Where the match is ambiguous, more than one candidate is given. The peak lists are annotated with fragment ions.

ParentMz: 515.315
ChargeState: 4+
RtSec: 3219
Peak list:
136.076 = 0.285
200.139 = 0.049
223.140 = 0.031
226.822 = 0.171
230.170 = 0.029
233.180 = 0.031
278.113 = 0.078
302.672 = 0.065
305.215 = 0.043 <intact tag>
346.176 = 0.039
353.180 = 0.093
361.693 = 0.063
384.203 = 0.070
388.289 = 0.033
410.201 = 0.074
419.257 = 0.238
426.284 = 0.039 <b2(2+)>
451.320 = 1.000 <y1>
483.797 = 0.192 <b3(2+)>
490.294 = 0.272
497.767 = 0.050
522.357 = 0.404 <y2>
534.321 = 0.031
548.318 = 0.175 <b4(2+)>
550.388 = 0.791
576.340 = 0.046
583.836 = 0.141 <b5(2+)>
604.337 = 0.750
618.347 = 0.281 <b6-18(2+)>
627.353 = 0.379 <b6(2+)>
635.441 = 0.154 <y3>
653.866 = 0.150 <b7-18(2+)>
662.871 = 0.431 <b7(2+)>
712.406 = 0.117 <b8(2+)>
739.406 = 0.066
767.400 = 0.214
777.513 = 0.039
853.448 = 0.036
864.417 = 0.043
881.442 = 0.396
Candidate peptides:
#1 [TMTpro]-K[TMTpro]NDEASAVLAK[TMTpro] (0.99)
Chemical formula: C72[13C]21H159N17[15N]6O27 | Calculated monoisotopic mass: 2057.2302 Da | Matched intensity: 46% | Cleavages seen: 9 of 10 | Protein: Uncharacterized protein (Bd2030, Q6MLI0) | Protein's organism: Bdellovibrio bacteriovorus | Observed mass: 2057.231 Da
Looks chimeric with: [TMTpro]-NANYNIVK[TMTpro], charge 3, m/z 515.31; its peaks: b2 490.294, y2 550.388, b3 604.337, b4 767.400, y4 777.513, b5 881.442

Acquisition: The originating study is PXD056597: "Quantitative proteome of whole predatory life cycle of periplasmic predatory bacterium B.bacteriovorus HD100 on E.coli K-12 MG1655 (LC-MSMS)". The sample was sourced from Bdellovibrio bacteriovorus HD100. Experimental condition: strain: HD100 and K-12 MG1655; material: cell pellet; genotype: wild type; medium: Ca/HEPES buffer. The peptides come from proteins digested with trypsin. The peptides were measured on Orbitrap Fusion Lumos.